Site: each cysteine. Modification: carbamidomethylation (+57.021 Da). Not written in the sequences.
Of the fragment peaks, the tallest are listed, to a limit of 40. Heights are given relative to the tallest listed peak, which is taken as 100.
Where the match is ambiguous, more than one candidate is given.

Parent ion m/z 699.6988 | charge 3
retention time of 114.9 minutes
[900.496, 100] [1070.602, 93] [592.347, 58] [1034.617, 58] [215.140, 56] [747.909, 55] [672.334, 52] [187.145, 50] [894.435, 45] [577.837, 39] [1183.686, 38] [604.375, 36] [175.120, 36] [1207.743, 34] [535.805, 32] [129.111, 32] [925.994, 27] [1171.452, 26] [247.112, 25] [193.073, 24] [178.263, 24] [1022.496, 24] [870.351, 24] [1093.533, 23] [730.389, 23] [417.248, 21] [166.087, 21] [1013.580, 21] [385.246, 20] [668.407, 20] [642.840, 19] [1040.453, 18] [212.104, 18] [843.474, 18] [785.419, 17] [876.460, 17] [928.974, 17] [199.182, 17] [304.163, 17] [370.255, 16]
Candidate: VM[+15.9949]VEQPIPMNAGCLRPIR (strong, 90%)
Mods: oxidation on M2
Monoisotopic mass: 2096.0693 Da
Mass error: +2.5 ppm
Cleavages seen: 5 of 17
Order not shown by the fragments: V1-M2, E4-Q5, P6-I7, P8-I17
Peak assignments:
* 747.909 = y13++
* 175.120 = y1
* 925.994 = y16++
* 247.112 = b2
* 642.840 = y11++
* 876.460 = y15++

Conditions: The sample originates from Rhizobium etli CFN 42. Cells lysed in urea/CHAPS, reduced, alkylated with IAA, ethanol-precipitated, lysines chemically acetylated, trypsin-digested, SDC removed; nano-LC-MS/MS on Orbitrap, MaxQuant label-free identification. Conditions of this sample: strain: CFN42; material: bacteroids from root nodules; setting: symbiosis with Phaseolus vulgaris; time: 18 days post-inoculation. Protein digestion was performed with trypsin. Instrument: LTQ (fragmentation by HCD).